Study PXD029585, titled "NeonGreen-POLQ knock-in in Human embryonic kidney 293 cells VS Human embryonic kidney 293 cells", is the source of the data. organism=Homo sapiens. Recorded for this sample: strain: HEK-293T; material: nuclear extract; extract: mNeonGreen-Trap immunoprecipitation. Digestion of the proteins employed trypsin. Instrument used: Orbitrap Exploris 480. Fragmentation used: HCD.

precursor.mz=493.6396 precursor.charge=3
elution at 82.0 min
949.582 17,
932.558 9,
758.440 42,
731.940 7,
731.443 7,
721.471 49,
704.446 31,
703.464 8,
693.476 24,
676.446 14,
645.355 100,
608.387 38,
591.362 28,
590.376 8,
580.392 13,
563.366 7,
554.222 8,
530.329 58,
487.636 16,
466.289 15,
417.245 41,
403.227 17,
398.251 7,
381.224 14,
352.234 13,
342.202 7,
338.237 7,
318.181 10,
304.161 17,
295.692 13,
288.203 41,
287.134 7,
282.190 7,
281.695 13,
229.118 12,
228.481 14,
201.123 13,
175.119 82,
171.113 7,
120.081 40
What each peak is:
175.119	y1 +R
304.161	y2 +E
417.245	y3 +L
530.329	y4 +L
645.355	y5 +D
758.440	y6 +L
398.251	b3 +QLR
608.387	b5 +PL
721.471	b6 +L
949.582	b8 +LD
287.134	y2-17
381.224	b3-17
590.376	b5-18
591.362	b5-17
295.692	b5-18^2+
703.464	b6-18
704.446	b6-17
352.234	b6-18^2+
932.558	b8-17
466.289	b8-18^2+
580.392	a5
693.476	a6
487.636	p-18^3+
201.123	int(LD-28)
229.118	int(LD)
342.202	int(LLD)
Match: QLRPLLLDLLER
ID confidence: 99%
Other candidates: n/a
Elemental formula: C67H119N19O18; Precursor mass error: -0.7 ppm; Matched intensity: 78%; Backbone bonds with an ion: 8 of 11; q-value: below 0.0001; Species: Homo sapiens